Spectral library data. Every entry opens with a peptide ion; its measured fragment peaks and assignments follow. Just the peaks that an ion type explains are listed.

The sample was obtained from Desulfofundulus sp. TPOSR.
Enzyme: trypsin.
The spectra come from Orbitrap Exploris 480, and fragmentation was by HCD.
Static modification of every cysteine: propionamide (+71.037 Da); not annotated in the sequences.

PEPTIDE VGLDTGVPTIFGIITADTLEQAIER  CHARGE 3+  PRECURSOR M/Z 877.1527
120.081 ... 24 imm F
175.120 ... 26 y1
215.140 ... 8 int. TI
288.121 ... 13 int. TAD
304.163 ... 38 y2
385.213 ... 19 b4
417.246 ... 19 y3
431.269 ... 13 int. IFGI
488.286 ... 22 y4
515.287 ... 15 a6
529.263 ... 17 y9-NH3^2
543.279 ... 37 b6
614.353 ... 23 a7
616.345 ... 44 y5
624.337 ... 28 b7-H2O
629.368 ... 28 int. PTIFGI
642.351 ... 74 b7
745.385 ... 94 y6
822.432 ... 11 b9-H2O
858.474 ... 39 y7
935.515 ... 12 b10-H2O
953.531 ... 32 b10
959.525 ... 57 y8
1056.547 ... 13 y9-H2O
1074.547 ... 84 y9
1100.614 ... 12 b11
1139.605 ... 12 b12-H2O
1145.587 ... 68 y10
1157.630 ... 51 b12
1228.634 ... 13 y11-H2O
1229.603 ... 13 y11-NH3
1246.637 ... 100 y11
1270.699 ... 23 b13
1359.712 ... 32 y12
1360.718 ... 34 y12+i
Confidence: fairly high, 90%

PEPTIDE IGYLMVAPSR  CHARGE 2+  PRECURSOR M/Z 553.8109
104.053 ... 5 imm M
136.076 ... 85 imm Y
143.119 ... 5 a2
157.098 ... 9 int. PS-CO
171.114 ... 11 b2
175.120 ... 17 y1
185.094 ... 4 int. PS
249.161 ... 10 int. YL-CO
277.157 ... 5 int. YL
306.184 ... 4 a3
334.178 ... 42 b3
342.180 ... 10 y3-NH3
359.207 ... 12 y3
413.213 ... 4 y4-NH3
419.268 ... 7 a4
430.245 ... 34 y4
447.266 ... 4 b4
465.215 ... 4 int. GYLM
529.311 ... 66 y5
545.294 ... 5 precursor-NH3^2
660.352 ... 100 y6
773.438 ... 49 y7
936.494 ... 11 y8
993.518 ... 35 y9
Confidence: fairly high, 90%